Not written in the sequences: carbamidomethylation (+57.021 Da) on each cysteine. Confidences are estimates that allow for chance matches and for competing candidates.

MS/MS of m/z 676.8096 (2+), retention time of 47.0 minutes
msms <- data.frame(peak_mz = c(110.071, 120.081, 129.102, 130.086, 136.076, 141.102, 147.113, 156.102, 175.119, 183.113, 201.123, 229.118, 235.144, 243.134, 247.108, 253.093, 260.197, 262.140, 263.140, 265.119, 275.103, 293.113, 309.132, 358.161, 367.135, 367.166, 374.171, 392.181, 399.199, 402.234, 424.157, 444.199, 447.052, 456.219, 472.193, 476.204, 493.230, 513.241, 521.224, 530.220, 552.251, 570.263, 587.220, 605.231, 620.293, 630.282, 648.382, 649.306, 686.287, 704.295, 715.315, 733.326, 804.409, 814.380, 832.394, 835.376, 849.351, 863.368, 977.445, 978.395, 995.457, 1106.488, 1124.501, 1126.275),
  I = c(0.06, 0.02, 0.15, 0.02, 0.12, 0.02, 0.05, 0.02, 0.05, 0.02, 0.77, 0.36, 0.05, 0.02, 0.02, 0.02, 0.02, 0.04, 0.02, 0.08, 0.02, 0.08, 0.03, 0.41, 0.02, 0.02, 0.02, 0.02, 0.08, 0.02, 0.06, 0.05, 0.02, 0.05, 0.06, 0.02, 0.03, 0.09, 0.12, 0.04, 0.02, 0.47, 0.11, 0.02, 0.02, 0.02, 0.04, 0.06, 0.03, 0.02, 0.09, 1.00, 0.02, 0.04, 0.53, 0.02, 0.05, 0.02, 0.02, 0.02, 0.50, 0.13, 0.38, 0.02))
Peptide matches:
- DIEYVYGGGHDK - confident
PTMs: none
Elemental formula: C60H85N15O21
Backbone bonds with an ion: 10 of 11
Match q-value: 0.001
Residues the ladder does not order: D1-I2
Matched peaks: [(110.071, "immonium H"), (129.102, "y1-H2O"), (130.086, "y1-NH3"), (136.076, "immonium Y"), (147.113, "y1"), (201.123, "a2"), (229.118, "b2"), (235.144, "int. YV-CO"), (243.134, "int. IE"), (253.093, "int. HD"), (262.140, "y2"), (263.140, "int. YV"), (265.119, "int. EY-CO"), (275.103, "int. EY-H2O"), (293.113, "int. EY"), (309.132, "int. GGGH"), (358.161, "b3"), (367.135, "int. GGHD"), (367.166, "y7++"), (374.171, "int. EYV-H2O"), (392.181, "int. EYV"), (399.199, "y3"), (456.219, "y4"), (493.230, "a4"), (513.241, "y5"), (521.224, "b4"), (552.251, "y6-H2O"), (570.263, "y6"), (620.293, "b5"), (715.315, "y7-H2O"), (733.326, "y7"), (814.380, "y8-H2O"), (832.394, "y8"), (977.445, "y9-H2O"), (995.457, "y9"), (1106.488, "y10-H2O"), (1124.501, "y10")]

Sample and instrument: The sample was digested using trypsin. Data acquired on Orbitrap Exploris 480.